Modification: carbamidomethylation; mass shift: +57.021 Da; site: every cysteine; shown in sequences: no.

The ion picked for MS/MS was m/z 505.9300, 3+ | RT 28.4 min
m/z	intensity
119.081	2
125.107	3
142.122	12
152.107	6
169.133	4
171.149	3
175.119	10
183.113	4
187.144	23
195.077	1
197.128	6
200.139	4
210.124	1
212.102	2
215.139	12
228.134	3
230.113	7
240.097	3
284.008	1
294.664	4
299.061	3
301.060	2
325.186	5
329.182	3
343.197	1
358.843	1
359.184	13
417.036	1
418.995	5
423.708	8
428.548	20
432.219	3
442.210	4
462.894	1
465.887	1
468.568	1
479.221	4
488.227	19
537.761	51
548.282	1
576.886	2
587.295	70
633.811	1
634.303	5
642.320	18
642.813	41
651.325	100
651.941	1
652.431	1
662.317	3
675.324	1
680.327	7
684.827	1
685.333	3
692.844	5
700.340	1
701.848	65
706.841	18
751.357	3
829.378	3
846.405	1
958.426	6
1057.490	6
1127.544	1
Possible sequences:
1. LTQVVEQ(+0.98)ERQER (99%)
PTMs: deamidation on Q7
Calculated monoisotopic mass: 1514.7689 Da
Precursor mass error: -0.5 ppm
Intensity explained: 79%
Cleavages seen: 10 of 11
Protein match: Soluble scavenger receptor cysteine-rich domain-containing protein SSC5D (SSC5D, A1L4H1)
Organism: Homo sapiens
Ion assignments: 175.12 is y_1 +R, 432.22 is y_3 +QE, 294.66 is y_4++ +R, 359.18 is y_5++ +E, 846.41 is y_6 +Q(+0.98), 423.71 is y_6++, 488.23 is y_7++ +E, 537.76 is y_8++ +V, 587.30 is y_9++ +V, 651.33 is y_10++ +Q, 701.85 is y_11++ +T, 215.14 is b_2 +LT, 343.20 is b_3 +Q, 700.34 is y_5-NH3, 829.38 is y_6-NH3, 958.43 is y_7-NH3, 479.22 is y_7-H2O++, 1057.49 is y_8-NH3, 642.32 is y_10-H2O++, 642.81 is y_10-NH3++, 692.84 is y_11-H2O++, 197.13 is b_2-H2O, 325.19 is b_3-H2O, 187.14 is a_2, 200.14 is int(QV-CO), 212.10 is int(TQ-H2O), 228.13 is int(QV), 230.11 is int(TQ), 329.18 is int(TQV)

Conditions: The specimen is from Homo sapiens. For digestion, trypsin was used. Fragment ions were generated by HCD.